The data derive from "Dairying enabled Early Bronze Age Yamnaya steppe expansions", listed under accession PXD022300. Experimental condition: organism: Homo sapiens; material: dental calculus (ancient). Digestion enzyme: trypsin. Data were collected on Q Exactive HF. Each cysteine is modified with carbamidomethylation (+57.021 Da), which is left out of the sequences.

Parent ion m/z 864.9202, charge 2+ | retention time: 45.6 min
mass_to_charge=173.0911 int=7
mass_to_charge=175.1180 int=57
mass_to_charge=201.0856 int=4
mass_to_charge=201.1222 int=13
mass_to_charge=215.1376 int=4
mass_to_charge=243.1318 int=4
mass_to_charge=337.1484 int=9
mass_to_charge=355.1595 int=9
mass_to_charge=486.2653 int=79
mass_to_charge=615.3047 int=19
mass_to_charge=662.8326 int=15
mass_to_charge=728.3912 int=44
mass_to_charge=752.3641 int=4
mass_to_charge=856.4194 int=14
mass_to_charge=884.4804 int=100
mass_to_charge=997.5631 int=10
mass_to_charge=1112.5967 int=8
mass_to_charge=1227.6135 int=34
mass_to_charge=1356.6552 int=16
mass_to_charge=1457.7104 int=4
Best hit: EAATEN[+0.9840]N[+0.9840]IGVLEPVDR, probability 0.99
PTMs: deamidation on N6 and deamidation on N7
Molecular formula: C72H117N19O30
Intensity explained: 88%
Backbone bonds with an ion: 11 of 15
Explained peaks:
mass_to_charge=173.0911 int=7 ann=a2
mass_to_charge=175.1180 int=57 ann=y1
mass_to_charge=201.0856 int=4 ann=b2
mass_to_charge=201.1222 int=13 ann=?
mass_to_charge=215.1376 int=4 ann=int LE-CO
mass_to_charge=243.1318 int=4 ann=int LE
mass_to_charge=337.1484 int=9 ann=?
mass_to_charge=355.1595 int=9 ann=b4-H2O
mass_to_charge=486.2653 int=79 ann=y4
mass_to_charge=615.3047 int=19 ann=y5
mass_to_charge=662.8326 int=15 ann=?
mass_to_charge=728.3912 int=44 ann=y6
mass_to_charge=752.3641 int=4 ann=?
mass_to_charge=856.4194 int=14 ann=?
mass_to_charge=884.4804 int=100 ann=y8
mass_to_charge=997.5631 int=10 ann=y9
mass_to_charge=1112.5967 int=8 ann=y10
mass_to_charge=1227.6135 int=34 ann=y11
mass_to_charge=1356.6552 int=16 ann=y12
mass_to_charge=1457.7104 int=4 ann=y13